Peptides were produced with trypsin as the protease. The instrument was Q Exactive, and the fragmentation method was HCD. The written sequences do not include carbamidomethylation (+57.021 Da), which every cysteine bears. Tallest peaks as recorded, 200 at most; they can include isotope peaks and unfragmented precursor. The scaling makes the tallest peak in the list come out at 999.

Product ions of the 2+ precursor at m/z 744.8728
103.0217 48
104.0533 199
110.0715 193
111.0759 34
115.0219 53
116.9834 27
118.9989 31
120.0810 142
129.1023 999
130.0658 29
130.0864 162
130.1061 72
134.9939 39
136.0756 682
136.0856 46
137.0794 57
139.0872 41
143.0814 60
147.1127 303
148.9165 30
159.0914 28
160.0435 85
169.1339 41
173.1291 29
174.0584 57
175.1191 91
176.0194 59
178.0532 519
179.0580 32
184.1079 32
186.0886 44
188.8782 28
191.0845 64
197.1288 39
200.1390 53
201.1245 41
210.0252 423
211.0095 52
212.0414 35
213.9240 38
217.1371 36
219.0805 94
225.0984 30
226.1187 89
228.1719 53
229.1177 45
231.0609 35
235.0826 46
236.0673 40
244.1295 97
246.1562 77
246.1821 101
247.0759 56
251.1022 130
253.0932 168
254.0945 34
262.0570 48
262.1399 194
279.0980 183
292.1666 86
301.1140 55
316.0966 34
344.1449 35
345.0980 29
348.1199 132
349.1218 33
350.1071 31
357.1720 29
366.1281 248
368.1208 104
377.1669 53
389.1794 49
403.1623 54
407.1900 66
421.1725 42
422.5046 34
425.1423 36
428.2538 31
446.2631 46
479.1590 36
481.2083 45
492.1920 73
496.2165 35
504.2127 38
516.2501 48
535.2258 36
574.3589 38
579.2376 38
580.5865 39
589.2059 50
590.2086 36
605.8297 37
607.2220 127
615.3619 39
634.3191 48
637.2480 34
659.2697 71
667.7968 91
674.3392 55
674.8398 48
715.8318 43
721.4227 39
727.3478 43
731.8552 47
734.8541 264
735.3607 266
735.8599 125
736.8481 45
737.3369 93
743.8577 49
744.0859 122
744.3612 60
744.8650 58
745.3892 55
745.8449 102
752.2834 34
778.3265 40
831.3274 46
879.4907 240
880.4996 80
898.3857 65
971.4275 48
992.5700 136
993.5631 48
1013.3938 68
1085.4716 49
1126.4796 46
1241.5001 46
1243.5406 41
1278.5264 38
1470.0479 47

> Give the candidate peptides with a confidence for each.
{"YDSMLGTFKAEVK": 0.99}

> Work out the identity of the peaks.
imm M (104.05), imm F (120.08), y1-H2O (129.10), y1-NH3 (130.09), y1-H2O+i (130.11), imm Y (136.08), imm Y+i (137.08), y1 (147.11), y2-H2O (228.17), y2 (246.18), a2 (251.10), b2 (279.10), b3-H2O (348.12), b3-H2O+i (349.12), b3 (366.13), y4-H2O (428.25), y4 (446.26), b4-H2O (479.16), y5 (574.36), y11²⁺ (605.83), y6 (721.42), y8 (879.49), y8+i (880.50), y9 (992.57)

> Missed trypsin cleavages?
Number missed: 1, directly after K9.

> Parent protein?
Glyceraldehyde-3-phosphate dehydrogenase GAPB, chloroplastic (GAPB, P25857), residues 128 to 140; it is shared, with other genes numbering 2.

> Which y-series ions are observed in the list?
y1, y2, y4, y5, y6, y8, y9 and y11.

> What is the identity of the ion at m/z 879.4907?
Peak m/z 879.4907 -> y8: the last 8 residues (GTFKAEVK), charge 1+.